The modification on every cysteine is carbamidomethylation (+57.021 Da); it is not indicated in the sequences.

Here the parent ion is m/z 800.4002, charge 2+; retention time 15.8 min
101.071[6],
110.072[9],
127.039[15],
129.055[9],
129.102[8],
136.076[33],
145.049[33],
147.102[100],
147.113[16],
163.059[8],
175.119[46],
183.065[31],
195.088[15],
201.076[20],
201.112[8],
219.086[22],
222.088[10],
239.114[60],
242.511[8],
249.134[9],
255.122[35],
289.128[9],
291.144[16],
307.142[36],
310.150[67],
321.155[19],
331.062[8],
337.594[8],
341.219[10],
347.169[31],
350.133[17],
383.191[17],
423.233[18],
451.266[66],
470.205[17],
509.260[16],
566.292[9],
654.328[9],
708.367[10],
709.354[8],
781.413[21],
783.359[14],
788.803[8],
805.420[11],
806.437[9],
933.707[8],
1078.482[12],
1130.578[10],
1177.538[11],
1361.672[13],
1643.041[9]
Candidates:
1. THAIVAHSEAIYCK, 99%
Modifications: only the fixed ones
Molecular formula: C70H110N20O21S
Calculated monoisotopic mass: 1598.7875 Da
Bond coverage: 10 of 13
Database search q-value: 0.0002
From protein: EF-hand domain-containing protein (CHLRE_16g652400v5, A0A2K3CSY2)
Precursor neutral mass: 1598.786 Da
Fragment matches: 110.072 immonium H; 129.102 y1-H2O; 136.076 immonium Y; 147.113 y1; 239.114 b2; 307.142 y2; 310.150 b3; 423.233 b4; 470.205 y3; 509.260 b10²⁺; 654.328 y5; 783.359 y6; 1078.482 y9; 1130.578 b11; 1361.672 y12

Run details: Sample organism: Chlamydomonas reinhardtii. Sample details: strain: 21gr (CC-1690, mt+); genotype: wild type; material: cilia. For digestion, trypsin was used. Which instrument and fragmentation? Q Exactive HF and HCD.